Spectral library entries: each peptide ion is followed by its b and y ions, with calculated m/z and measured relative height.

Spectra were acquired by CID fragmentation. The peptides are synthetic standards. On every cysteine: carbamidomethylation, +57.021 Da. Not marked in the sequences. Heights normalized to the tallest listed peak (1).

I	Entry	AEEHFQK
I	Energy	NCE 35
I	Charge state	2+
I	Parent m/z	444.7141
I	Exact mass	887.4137
mz	height	assignment
147.113	0.111	y1
201.087	0.481	b2
275.171	0.074	y2
280.153	0.111	y4++
307.632	0.074	b5++
330.130	0.296	b3
344.674	0.481	y5++
371.661	0.074	b6++
409.196	0.593	y6++
422.240	0.222	y3
467.188	0.222	b4
559.299	0.444	y4
614.257	0.370	b5
688.341	1.000	y5
742.315	0.556	b6
END

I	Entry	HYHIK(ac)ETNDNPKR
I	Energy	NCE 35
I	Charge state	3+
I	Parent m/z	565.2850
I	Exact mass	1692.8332
mz	height	assignment
175.119	0.040	y1
200.637	0.020	y3++
257.658	0.060	y4++
276.140	0.020	b4++
301.130	0.320	b2
303.214	0.020	y2
315.172	0.030	y5++
361.193	0.140	b5++
372.193	0.040	y6++
400.267	0.140	y3
422.717	0.110	y7++
425.714	0.100	b6++
438.188	0.160	b3
476.238	0.080	b7++
487.239	0.030	y8++
514.310	0.210	y4
533.259	0.330	b8++
551.273	0.100	b4
572.291	0.040	y9++
590.773	0.130	b9++
629.337	0.330	y5
647.794	0.080	b10++
696.321	0.120	b11++
697.363	1.000	y11++
721.378	0.070	b5
743.379	0.130	y6
760.368	0.040	b12++
778.894	0.390	y12++
844.427	0.120	y7
850.421	0.070	b6
973.470	0.100	y8
1143.575	0.050	y9
1180.538	0.050	b9
END

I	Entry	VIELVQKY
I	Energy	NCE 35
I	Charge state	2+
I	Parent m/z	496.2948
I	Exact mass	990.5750
mz	height	assignment
182.081	0.240	y1
213.160	0.320	b2
310.176	0.160	y2
342.202	0.160	b3
390.219	0.020	y6++
405.758	0.270	b7++
438.235	0.200	y3
446.761	0.020	y7++
455.286	0.180	b4
537.303	0.240	y4
554.355	0.250	b5
650.387	0.230	y5
682.413	0.270	b6
779.430	1.000	y6
810.508	0.550	b7
892.514	0.030	y7
END

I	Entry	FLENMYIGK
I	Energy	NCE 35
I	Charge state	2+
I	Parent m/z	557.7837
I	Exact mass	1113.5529
mz	height	assignment
204.134	0.100	y2
261.160	0.240	b2
317.218	0.070	y3
390.202	0.050	b3
427.707	0.030	y7++
480.282	0.130	y4
504.245	0.050	b4
611.322	0.070	y5
635.286	0.040	b5
725.365	0.230	y6
798.349	0.040	b6
854.408	1.000	y7
911.433	0.090	b7
967.492	0.060	y8
968.455	0.040	b8
END

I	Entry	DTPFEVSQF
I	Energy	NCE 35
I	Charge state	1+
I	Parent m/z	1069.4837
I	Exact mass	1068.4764
mz	height	assignment
381.177	0.010	y3
461.203	0.020	b4
480.245	0.050	y4
590.246	0.130	b5
609.288	0.060	y5
689.314	0.710	b6
776.346	0.240	b7
853.409	1.000	y7
904.405	0.770	b8
954.457	0.030	y8
END

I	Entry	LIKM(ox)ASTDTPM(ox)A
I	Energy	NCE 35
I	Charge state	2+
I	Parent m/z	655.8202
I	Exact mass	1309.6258
mz	height	assignment
227.175	0.031	b2
237.090	0.047	y2
330.691	0.016	b6++
334.143	1.000	y3
355.270	0.078	b3
381.215	0.047	b7++
435.191	0.406	y4
438.728	0.031	b8++
489.252	0.094	b9++
502.306	0.141	b4
537.779	0.094	b10++
542.736	0.234	y10++
550.218	0.062	y5
573.343	0.453	b5
599.278	0.109	y11++
611.296	0.734	b11++
738.297	0.250	y7
761.423	0.266	b7
809.335	0.109	y8
876.450	0.500	b8
956.370	0.172	y9
977.497	0.984	b9
1074.550	0.031	b10
1084.465	0.281	y10
END

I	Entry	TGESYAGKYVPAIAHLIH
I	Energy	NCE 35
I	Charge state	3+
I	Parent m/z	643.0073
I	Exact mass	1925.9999
mz	height	assignment
260.156	0.010	y4++
269.161	0.030	y2
288.119	0.020	b3
295.674	0.020	y5++
352.216	0.040	y6++
375.151	0.020	b4
382.245	0.030	y3
387.735	0.020	y7++
436.261	0.720	y8++
479.219	0.050	b9++
485.795	0.020	y9++
519.304	0.200	y4
528.753	0.050	b10++
538.214	0.020	b5
567.327	0.020	y10++
577.280	0.040	b11++
590.341	0.200	y5
609.251	0.060	b6
612.798	0.070	b12++
631.374	0.050	y11++
659.885	0.040	y12++
669.340	0.030	b13++
695.404	0.150	y13++
703.425	0.140	y6
704.859	0.060	b14++
773.388	0.080	b15++
774.462	0.120	y7
776.935	0.070	y14++
794.368	0.100	b8
820.451	0.200	y15++
829.930	0.150	b16++
871.515	1.000	y8
884.973	0.060	y16++
886.473	0.500	b17++
913.483	0.030	y17++
957.431	0.180	b9
970.583	0.010	y9
1056.500	0.360	b10
1133.647	0.010	y10
1224.589	0.030	b12
END

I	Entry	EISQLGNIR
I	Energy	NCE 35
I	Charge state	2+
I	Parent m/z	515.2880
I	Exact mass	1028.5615
mz	height	assignment
175.119	0.070	y1
243.134	0.060	b2
288.203	0.150	y2
330.166	0.020	b3
350.709	0.050	y6++
394.225	0.250	y7++
402.246	0.110	y3
450.767	0.020	y8++
458.225	0.070	b4
459.267	1.000	y4
571.309	0.160	b5
572.352	0.500	y5
628.330	0.030	b6
700.410	0.060	y6
742.373	0.020	b7
787.442	0.340	y7
855.457	0.020	b8
END

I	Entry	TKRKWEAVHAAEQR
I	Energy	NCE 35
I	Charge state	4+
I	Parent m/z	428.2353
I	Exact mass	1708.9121
mz	height	assignment
129.422	0.020	b3+++
175.119	0.060	y1
252.132	0.020	y4++
257.677	0.040	b4++
270.812	0.010	y7+++
277.161	0.030	b6+++
287.651	0.080	y5++
303.178	0.340	y2
337.505	0.020	y9+++
350.716	0.150	b5++
356.180	0.100	y6++
379.549	0.780	b9+++
386.251	0.020	b3
399.532	0.030	y10+++
403.228	0.340	b10+++
405.714	0.030	y7++
415.238	0.080	b6++
432.220	0.110	y3
441.233	0.060	y8++
442.230	0.030	y11+++
450.756	0.030	b7++
469.921	0.300	b12+++
494.264	0.170	y12+++
500.290	0.190	b8++
503.257	0.450	y4
505.754	0.090	y9++
512.607	0.030	b13+++
514.346	0.050	b4
536.962	0.070	y13+++
568.820	1.000	b9++
574.294	0.260	y5
598.794	0.070	y10++
604.338	0.090	b10++
639.857	0.040	b11++
700.425	0.010	b5
704.378	0.020	b12++
711.353	0.020	y6
END

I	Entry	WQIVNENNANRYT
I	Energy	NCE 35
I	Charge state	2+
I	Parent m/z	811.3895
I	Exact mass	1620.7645
mz	height	assignment
283.129	0.040	y2
315.145	0.040	b2
428.229	0.210	b3
439.230	0.110	y3
527.298	0.130	b4
553.273	0.230	y4
597.779	0.020	y10++
624.310	0.200	y5
641.341	0.070	b5
670.329	0.350	b11++
718.350	0.020	y12++
738.353	0.840	y6
751.860	1.000	b12++
770.383	0.110	b6
852.396	0.270	y7
884.426	0.050	b7
981.438	0.270	y8
998.469	0.060	b8
1069.506	0.090	b9
1095.481	0.600	y9
1183.549	0.060	b10
1194.550	0.310	y10
1339.650	0.120	b11
END

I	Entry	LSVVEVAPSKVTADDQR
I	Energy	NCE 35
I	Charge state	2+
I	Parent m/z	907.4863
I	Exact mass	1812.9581
mz	height	assignment
303.178	0.180	y2
399.260	0.030	b4
418.204	0.140	y3
510.259	0.040	y9++
528.303	0.020	b5
533.231	0.040	y4
558.786	0.040	y10++
594.304	0.030	y11++
604.269	0.040	y5
605.856	0.060	b12++
627.371	0.020	b6
641.374	0.030	b13++
643.839	0.060	y12++
698.408	0.040	b7
705.316	0.090	y6
708.360	0.070	y13++
757.894	0.110	y14++
804.385	0.100	y7
807.428	0.070	y15++
850.944	0.020	y16++
932.480	0.030	y8
1019.512	0.040	y9
1109.656	0.070	b11
1116.564	1.000	y10
1187.601	0.430	y11
1210.704	0.020	b12
1286.670	0.180	y12
1396.768	0.150	b14
1415.713	0.090	y13
1511.795	0.270	b15
1514.781	0.030	y14
END

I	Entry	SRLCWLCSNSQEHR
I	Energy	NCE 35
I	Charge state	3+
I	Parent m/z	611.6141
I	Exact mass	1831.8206
mz	height	assignment
175.119	0.051	y1
244.140	0.051	b2
312.178	0.308	y2
328.659	0.051	y5++
352.171	0.128	b5++
357.224	0.077	b3
385.681	0.154	y6++
408.713	0.231	b6++
429.197	0.179	y7++
441.220	0.333	y3
488.728	0.231	b7++
509.212	0.308	y8++
517.255	0.385	b4
532.244	0.051	b8++
565.754	0.128	y9++
569.279	0.410	y4
589.266	0.103	b9++
632.782	0.077	b10++
656.311	0.615	y5
658.794	0.077	y10++
696.811	0.026	b11++
703.334	0.718	b5
761.332	0.077	b12++
770.354	0.333	y6
795.351	0.077	y12++
816.419	0.897	b6
829.862	0.231	b13++
857.386	1.000	y7
976.449	0.256	b7
1017.417	0.461	y8
1063.481	0.077	b8
1130.501	0.051	y9
1177.524	0.077	b9
1521.657	0.026	b12
END